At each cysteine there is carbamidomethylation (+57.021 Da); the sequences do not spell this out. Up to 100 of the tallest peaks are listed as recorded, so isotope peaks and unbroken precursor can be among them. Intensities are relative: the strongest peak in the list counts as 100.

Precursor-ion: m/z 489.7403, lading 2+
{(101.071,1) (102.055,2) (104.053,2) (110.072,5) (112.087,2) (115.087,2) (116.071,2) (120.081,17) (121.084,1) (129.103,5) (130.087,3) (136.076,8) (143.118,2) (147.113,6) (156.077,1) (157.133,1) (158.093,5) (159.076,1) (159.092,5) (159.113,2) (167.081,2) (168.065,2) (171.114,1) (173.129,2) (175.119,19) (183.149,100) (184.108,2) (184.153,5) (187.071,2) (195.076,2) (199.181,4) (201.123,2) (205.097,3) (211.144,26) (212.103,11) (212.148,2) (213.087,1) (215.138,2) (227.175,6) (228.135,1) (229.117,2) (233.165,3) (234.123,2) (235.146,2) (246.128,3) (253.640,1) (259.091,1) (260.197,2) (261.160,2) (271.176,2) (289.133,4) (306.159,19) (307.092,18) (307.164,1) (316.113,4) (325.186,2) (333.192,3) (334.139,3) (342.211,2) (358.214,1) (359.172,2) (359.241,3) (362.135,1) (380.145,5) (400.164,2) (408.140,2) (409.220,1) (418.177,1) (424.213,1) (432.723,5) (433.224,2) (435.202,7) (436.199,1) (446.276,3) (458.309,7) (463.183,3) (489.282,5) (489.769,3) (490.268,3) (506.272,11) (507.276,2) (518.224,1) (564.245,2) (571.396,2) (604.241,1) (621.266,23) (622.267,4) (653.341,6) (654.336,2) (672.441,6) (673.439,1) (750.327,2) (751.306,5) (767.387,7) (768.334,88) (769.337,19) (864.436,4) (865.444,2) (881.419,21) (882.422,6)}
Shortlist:
* PIFGEEMR, probability 0.99
PTMs: none
Chemical formula: C43H67N11O13S
Monoisotopic mass: 977.4641 Da
Share of listed intensity explained: 66%
Cleavages seen: 7 of 7
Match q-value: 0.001
From protein: Elongation factor 2 (EFT1, P32324)
Organism: Saccharomyces cerevisiae
Neutral mass: 977.466 Da
Labelled peaks: immonium E = 102.055 | immonium M = 104.053 | immonium R-NH3 = 112.087 | immonium F = 120.081 | immonium F iso1 = 121.084 | y1-NH3 = 158.093 | internal GE-CO = 159.076 | y1 = 175.119 | a2 = 183.149 | a2 iso1 = 184.153 | internal GE = 187.071 | internal FG = 205.097 | b2 = 211.144 | b2 iso1 = 212.148 | internal IF-CO = 233.165 | internal EE = 259.091 | internal IF = 261.160 | y2-NH3 = 289.133 | y2 = 306.159 | y2 iso1 = 307.164 | internal GEE = 316.113 | internal FGE = 334.139 | b3 = 358.214 | y3-NH3 = 418.177 | y3 = 435.202 | internal FGEE = 463.183 | y4 = 564.245 | y5-NH3 = 604.241 | y5 = 621.266 | y5 iso1 = 622.267 | y6-H2O = 750.327 | y6-NH3 = 751.306 | y6 = 768.334 | y6 iso1 = 769.337 | y7 = 881.419 | y7 iso1 = 882.422

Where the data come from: The sample analysed here came from Saccharomyces cerevisiae. Sample conditions: material: affinity-purified protein complexes from cell lysate; medium: YPD rich medium; time: grown to OD600 1.0; extract: anti-FLAG or IgG bead affinity purification, on-bead trypsin digest. The protein sample was treated with trypsin for digestion. Instrument and fragmentation method: Q Exactive HF, HCD.